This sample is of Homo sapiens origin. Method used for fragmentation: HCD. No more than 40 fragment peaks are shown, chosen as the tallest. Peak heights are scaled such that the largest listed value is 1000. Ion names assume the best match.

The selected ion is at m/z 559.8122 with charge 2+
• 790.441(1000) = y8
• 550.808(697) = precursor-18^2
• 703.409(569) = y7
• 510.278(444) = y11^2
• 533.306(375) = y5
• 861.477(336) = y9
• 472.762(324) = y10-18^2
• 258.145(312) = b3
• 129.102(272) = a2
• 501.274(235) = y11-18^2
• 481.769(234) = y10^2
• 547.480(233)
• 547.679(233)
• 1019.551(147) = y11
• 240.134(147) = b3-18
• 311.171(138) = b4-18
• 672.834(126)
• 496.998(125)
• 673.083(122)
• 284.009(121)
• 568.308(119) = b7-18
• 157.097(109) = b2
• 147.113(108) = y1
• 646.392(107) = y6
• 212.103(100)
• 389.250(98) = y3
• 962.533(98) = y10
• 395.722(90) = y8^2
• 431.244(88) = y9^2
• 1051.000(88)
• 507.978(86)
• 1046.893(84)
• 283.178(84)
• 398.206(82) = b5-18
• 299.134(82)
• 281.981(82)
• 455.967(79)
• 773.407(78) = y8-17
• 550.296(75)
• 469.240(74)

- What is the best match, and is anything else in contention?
  VGTASGLGSNKK
Posterior probability: 99%

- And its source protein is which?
  Ataxin-7-like protein 3 (ATXN7L3, Q14CW9), residues 318 to 329.

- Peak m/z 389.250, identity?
  m/z 389.250 is due to y3, that is, the last 3 residues (NKK), charge 1+.